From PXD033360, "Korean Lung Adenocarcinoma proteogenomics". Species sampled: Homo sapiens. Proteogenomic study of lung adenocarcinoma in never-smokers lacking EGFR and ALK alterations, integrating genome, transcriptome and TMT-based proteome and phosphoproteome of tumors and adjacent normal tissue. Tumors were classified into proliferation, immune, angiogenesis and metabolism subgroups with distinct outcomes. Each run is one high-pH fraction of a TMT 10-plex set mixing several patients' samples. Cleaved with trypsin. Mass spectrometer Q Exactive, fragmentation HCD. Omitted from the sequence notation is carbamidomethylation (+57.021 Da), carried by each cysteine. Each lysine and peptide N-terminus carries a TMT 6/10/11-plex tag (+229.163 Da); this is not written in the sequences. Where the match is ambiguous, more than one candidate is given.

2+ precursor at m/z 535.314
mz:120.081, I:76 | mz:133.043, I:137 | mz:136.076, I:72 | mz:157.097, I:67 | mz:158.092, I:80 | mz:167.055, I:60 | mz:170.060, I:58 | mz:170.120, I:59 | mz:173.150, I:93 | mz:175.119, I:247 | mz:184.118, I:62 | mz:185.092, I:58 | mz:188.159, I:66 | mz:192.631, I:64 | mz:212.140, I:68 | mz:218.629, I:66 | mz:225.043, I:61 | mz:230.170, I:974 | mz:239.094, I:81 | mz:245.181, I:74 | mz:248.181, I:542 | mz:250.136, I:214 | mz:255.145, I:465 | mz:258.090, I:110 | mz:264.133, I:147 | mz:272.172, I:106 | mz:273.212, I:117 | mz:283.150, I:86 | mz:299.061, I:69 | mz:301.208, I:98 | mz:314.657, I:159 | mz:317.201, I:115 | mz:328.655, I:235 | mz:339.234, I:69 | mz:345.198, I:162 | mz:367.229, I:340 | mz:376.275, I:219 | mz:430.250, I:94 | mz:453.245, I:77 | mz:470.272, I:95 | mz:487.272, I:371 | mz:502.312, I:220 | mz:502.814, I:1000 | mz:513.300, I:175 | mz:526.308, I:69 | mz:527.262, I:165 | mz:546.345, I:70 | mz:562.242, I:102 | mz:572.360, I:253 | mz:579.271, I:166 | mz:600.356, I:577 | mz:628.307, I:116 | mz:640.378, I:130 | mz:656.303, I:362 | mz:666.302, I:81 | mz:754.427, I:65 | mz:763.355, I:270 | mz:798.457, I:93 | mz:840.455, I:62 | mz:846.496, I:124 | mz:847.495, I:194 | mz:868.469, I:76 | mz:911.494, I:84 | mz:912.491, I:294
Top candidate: AEGIPTPR (prob. 0.99)
Elemental formula: C44[13C]4H81N12[15N]O14; Theoretical neutral mass: 1068.6130 Da; Matched intensity: 34%; Backbone bonds with an ion: 6 of 7; Protein's organism: Homo sapiens; Order taken from the database: P5-T6
Peak annotations:
230.170,tag ion
600.356,b(4)
255.145,y(2)-NH3
487.272,b(3)
572.360,a(4)
175.119,y(1)
640.378,y(6)
273.212,a(1)
272.172,y(2)
301.208,b(1)
470.272,y(4)
430.250,b(2)
798.457,b(6)
158.092,y(1)-NH3
453.245,y(4)-NH3
526.308,prec-H2O^2